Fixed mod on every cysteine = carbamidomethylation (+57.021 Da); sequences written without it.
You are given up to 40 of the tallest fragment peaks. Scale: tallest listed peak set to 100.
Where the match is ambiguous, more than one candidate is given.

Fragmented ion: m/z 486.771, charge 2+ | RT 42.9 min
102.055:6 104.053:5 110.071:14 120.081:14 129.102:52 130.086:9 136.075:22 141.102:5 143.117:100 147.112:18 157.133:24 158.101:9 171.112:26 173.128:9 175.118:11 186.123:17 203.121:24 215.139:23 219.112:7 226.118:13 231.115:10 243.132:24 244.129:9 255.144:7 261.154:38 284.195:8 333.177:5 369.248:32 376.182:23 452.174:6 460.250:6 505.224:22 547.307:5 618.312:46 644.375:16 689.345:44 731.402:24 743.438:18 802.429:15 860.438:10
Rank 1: GIIALEDNK
Confidence: 99%
Lower-ranked matches: n/a
Elemental formula: C42H73N11O15; Calculated mass: 971.5288 Da; Matched intensity: 60%; Bond coverage: 7 of 8; Protein match: Ion-translocating oxidoreductase complex subunit C (rnfC, A0AA87NSQ2); Neutral mass: 971.527 Da; Order taken from the database: G1-I2
Peak assignments: a2+ (143.117); y1-H2O+ (129.102); y5+ (618.312); y6+ (689.345); y2+ (261.154); b2+ (171.112); internal-LE (243.132); internal-LE-CO (215.139); y3+ (376.182); y4+ (505.224); y1+ (147.112); y7+ (802.429); y1-NH3+ (130.086); y2-NH3+ (244.129); b3+ (284.195); immonium E (102.055)

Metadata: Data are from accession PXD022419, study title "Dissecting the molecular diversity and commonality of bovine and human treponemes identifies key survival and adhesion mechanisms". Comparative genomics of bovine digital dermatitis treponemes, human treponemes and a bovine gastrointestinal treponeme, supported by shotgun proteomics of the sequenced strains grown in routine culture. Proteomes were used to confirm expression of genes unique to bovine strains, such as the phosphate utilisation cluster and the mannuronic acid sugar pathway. The peptides result from digestion with trypsin. The spectra were recorded on Q Exactive.